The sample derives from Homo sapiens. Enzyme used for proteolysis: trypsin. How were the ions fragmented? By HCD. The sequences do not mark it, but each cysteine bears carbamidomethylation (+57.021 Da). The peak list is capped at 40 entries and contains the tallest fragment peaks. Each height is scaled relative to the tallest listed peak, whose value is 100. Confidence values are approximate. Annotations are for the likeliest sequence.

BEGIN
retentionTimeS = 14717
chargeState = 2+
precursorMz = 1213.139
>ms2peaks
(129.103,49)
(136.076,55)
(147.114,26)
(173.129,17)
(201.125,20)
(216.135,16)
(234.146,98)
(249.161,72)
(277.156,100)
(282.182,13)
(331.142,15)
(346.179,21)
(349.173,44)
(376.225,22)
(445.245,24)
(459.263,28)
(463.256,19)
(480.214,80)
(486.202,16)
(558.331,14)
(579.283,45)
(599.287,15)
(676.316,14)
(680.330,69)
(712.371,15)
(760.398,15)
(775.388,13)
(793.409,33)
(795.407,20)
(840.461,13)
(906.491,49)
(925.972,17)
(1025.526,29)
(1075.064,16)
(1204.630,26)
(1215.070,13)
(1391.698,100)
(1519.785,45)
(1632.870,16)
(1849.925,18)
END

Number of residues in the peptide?
Residue count: 21.

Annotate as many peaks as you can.
| m/z | ion |
|---|---|
| 147.114 | y_1 +K |
| 234.146 | y_2 +S |
| 349.173 | y_3 +D |
| 480.214 | y_4 +M |
| 579.283 | y_5 +V |
| 680.330 | y_6 +T |
| 793.409 | y_7 +L |
| 1391.698 | y_12 |
| 1849.925 | y_16 |
| 1025.526 | y_18(2+) +SL |
| 1075.064 | y_19(2+) +V |
| 277.156 | b_2 +YL |
| 376.225 | b_3 +V |
| 463.256 | b_4 +S |
| 1632.870 | b_14 |
| 129.103 | y_1-H2O |
| 216.135 | y_2-H2O |
| 445.245 | b_4-H2O |
| 558.331 | b_5-H2O |
| 775.388 | b_7-H2O |
| 249.161 | a_2 |
| 1204.630 | precursor-NH3(2+) |
| 173.129 | int(SL-CO) |
| 201.125 | int(SL) |
| 486.202 | int(PLCD) |
| 599.287 | int(PLCDL) |
| 712.371 | int(PLCDLL) |
| 136.076 | Imm-Y |

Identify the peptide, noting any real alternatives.
YLVSLGCIKPLCDLLTVMDSK [confident, 99%]

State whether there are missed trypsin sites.
Zero missed sites.